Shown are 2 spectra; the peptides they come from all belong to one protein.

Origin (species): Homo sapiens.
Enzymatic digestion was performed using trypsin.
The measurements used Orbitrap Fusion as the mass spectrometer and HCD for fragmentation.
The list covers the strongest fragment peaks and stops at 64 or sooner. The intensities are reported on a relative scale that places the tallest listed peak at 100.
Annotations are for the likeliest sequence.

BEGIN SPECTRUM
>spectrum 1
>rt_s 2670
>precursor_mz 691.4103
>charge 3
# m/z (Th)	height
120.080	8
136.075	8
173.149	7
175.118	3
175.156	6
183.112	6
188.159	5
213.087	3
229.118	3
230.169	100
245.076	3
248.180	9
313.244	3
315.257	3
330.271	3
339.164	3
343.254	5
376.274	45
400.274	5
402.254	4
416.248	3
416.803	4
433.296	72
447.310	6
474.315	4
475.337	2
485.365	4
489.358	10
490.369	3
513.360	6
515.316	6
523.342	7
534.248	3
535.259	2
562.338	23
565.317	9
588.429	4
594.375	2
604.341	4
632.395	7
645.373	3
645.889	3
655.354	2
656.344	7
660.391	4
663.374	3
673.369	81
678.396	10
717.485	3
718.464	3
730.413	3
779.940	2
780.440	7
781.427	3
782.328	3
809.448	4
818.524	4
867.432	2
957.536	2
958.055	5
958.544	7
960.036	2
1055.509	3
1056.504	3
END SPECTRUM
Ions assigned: y1 (376.274) | y2 (475.337) | y3^2 (416.803) | y4^2 (474.315) | y7^2 (645.889) | y10^2 (780.440) | b1 (343.254) | b2 (400.274) | b3 (513.360) | a1 (315.257) | a3 (485.365) | whole tag (230.169)
Ranking:
  (+229.16)-LGLPGDEVDN(+0.98)K(+229.16)VK(+229.16) [confident, 98%]

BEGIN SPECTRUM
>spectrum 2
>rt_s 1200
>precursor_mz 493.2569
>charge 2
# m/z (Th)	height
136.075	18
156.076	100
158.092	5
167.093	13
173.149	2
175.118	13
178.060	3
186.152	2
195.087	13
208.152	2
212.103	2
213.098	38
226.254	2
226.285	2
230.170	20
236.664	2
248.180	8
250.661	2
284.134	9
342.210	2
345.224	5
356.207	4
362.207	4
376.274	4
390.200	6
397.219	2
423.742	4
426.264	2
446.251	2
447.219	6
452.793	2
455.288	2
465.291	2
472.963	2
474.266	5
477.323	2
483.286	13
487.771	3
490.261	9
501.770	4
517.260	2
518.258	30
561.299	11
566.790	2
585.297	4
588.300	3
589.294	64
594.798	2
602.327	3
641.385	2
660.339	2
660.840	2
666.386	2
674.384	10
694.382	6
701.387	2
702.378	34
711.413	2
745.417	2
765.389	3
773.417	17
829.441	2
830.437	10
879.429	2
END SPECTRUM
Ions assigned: y1 (156.076) | y2 (213.098) | y3 (284.134) | y4 (397.219) | b1 (390.200) | b2 (447.219) | b3 (518.258) | b4 (589.294) | b5 (702.378) | b6 (773.417) | b7 (830.437) | y2-H2O (195.087) | a1 (362.207) | a3 (490.261) | a4 (561.299) | a5 (674.384) | a6 (745.417) | whole tag (230.170)
Ranking:
  (+229.16)-C(+57.02)GAALAGH [confident, 99%]

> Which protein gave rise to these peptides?
DNA-dependent protein kinase catalytic subunit (PRKDC, P78527).